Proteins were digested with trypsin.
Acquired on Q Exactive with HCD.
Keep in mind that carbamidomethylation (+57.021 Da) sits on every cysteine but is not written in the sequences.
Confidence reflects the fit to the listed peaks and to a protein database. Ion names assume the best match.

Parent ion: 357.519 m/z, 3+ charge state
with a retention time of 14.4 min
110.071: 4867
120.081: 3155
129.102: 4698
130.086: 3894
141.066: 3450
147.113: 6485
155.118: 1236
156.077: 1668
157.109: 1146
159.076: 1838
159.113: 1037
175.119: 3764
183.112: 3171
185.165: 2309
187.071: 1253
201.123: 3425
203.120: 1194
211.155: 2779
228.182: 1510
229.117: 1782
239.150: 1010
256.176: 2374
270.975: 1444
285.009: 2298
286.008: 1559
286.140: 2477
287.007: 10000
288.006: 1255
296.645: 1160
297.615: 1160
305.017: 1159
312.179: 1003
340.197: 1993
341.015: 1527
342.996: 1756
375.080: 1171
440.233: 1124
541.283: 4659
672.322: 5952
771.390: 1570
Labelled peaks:
- y1 +R, 175.119
- y2 +H, 312.179
- y3 +Q, 440.233
- y4 +T, 541.283
- y5 +M, 672.322
- y6 +V, 771.390
- b2 +AD, 187.071
- y1-H2O, 157.109
- a2, 159.076
- imm. H, 110.071
Leading candidate: ADLVMTQHR, 0.99
Chemical formula: C44H75N15O14S
Explained intensity: 27%
Backbone bonds with an ion: 7 of 8
Precursor neutral mass: 1069.535 Da